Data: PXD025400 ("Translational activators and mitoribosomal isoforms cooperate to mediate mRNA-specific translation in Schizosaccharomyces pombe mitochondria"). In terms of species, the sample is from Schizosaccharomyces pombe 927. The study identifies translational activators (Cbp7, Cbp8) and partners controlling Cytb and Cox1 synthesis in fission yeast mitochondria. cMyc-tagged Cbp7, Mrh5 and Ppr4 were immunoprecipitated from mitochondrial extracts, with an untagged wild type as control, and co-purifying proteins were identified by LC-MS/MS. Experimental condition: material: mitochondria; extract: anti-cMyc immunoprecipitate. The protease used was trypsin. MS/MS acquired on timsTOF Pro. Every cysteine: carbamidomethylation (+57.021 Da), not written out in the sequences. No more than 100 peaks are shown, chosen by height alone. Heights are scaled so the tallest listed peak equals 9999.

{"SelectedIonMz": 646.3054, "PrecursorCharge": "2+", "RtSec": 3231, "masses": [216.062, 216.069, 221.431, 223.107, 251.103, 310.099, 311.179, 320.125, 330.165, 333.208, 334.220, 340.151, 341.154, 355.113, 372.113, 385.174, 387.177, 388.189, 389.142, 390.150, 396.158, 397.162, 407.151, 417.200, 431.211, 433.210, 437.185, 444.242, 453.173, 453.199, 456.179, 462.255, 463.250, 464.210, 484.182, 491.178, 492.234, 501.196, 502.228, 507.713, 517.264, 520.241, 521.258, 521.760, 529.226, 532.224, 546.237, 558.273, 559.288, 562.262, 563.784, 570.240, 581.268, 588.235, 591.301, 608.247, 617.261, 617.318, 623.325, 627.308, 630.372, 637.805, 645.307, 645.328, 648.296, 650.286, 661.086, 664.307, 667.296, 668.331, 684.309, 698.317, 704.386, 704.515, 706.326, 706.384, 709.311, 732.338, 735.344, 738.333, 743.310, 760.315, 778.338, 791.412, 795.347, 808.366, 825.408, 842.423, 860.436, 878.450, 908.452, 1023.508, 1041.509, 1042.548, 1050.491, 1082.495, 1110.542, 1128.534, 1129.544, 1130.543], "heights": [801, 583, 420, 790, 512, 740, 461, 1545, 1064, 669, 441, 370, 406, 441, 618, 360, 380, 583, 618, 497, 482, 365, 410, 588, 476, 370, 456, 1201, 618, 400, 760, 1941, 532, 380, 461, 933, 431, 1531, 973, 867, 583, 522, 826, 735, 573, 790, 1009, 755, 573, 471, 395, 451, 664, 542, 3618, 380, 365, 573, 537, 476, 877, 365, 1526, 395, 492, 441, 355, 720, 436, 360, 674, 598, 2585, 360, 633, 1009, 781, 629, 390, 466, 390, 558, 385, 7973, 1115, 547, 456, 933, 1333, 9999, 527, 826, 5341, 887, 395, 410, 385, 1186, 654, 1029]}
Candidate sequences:
1. YSYSSIEEVSK | confident, 99%
Chemical formula: C57H86N12O22 | Protein's organism: Schizosaccharomyces pombe | Neutral mass: 1290.596 Da | Order taken from the database: V9-K11
Labelled peaks: y8 = 878.450, y7 = 791.412, y9 = 1041.509, y5 = 591.301, y6 = 704.386, y4 = 462.255, b4 = 501.196, y8-H2O = 860.436, y4-H2O = 444.242, y10 = 1128.534, internal SIE = 330.165, y9++ = 521.258, y9-H2O = 1023.508, a2 = 223.107, y9++ isotope = 521.760, y3 = 333.208, y10 isotope = 1129.544, internal SSIE = 417.200, b5 = 588.235, b2 = 251.103, b3-H2O = 396.158, y8-NH3++ = 431.211, y10-H2O = 1110.542, p-NH3++ = 637.805